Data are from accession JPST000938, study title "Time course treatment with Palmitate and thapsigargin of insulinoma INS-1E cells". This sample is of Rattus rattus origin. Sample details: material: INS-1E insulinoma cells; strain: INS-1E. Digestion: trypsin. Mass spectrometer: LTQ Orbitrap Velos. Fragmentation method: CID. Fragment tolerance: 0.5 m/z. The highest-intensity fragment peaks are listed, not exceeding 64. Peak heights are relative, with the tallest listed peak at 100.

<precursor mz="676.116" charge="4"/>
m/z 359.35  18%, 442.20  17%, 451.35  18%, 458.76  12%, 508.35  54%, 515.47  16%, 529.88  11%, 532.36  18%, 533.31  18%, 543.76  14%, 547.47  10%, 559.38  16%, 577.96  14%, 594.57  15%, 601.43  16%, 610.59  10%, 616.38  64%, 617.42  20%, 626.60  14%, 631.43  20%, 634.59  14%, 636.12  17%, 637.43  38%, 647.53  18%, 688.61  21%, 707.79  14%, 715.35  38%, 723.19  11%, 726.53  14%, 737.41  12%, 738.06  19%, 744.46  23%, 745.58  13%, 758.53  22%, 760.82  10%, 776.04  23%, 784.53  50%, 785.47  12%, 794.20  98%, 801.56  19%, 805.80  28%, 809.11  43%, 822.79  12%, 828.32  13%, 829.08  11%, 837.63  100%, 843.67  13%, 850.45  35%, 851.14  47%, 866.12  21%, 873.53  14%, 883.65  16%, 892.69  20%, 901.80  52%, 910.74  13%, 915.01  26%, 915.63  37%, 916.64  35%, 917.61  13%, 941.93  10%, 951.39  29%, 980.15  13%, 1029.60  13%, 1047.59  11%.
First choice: [iTRAQ8plex]-LDPAQSASRENLLEEQGSIALR - 0.99
Modifications: an iTRAQ 8-plex tag on the N-terminus
Matched intensity: 24%
Bond coverage: 9 of 21
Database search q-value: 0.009
Order taken from the database: L1-D2, P3-N11, S18-I19, A20-R22
Interpreted peaks:
  359.35 y3
  533.31 b2
  559.38 y5
  616.38 y6
  617.42 y6 isotope
  737.41 b11²⁺
  744.46 y7
  745.58 y7 isotope
  794.20 b12²⁺
  850.45 b13²⁺
  873.53 y8
  915.01 b14²⁺